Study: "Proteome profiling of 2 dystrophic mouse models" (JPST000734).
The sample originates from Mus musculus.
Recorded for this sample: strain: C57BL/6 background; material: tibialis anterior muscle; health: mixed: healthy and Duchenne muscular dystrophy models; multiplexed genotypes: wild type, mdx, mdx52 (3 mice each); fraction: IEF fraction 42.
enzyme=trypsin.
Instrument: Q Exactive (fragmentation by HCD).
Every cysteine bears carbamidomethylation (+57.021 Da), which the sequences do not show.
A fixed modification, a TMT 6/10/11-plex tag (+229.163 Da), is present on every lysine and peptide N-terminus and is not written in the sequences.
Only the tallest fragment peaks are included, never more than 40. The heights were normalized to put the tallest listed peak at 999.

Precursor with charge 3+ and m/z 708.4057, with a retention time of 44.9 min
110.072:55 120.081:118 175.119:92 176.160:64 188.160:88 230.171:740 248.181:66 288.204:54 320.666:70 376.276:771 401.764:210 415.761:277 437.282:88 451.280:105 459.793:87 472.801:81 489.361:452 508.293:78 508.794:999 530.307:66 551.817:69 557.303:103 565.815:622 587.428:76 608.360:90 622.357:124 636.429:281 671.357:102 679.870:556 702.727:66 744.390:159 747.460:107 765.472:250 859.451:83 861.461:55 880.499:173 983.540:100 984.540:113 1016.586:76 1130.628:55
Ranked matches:
1. KGGEADNLDEFLK (high, 99%)
Formula: C86[13C]12H158N19[15N]3O29
Precursor mass error: +3.5 ppm
Intensity explained: 79%
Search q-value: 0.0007
From protein: Double-strand-break repair protein rad21 homolog (Rad21, Q61550)
Protein positions: 406-418
Precursor neutral mass: 2122.195 Da
Order not fixed by the main ion series: G2-E4
Ion assignments: 376.276 -> y1, 489.361 -> y2, 636.429 -> y3, 765.472 -> y4, 880.499 -> y5, 587.428 -> b1, 415.761 -> b4(2+), 451.280 -> b5(2+), 1016.586 -> b6, 508.794 -> b6(2+), 1130.628 -> b7, 565.815 -> b7(2+), 622.357 -> b8(2+), 679.870 -> b9(2+), 744.390 -> b10(2+), 747.460 -> y4-H2O, 557.303 -> b7-NH3(2+), 671.357 -> b9-NH3(2+), 702.727 -> precursor-NH3(3+), 120.081 -> immonium F, 230.171 -> whole tag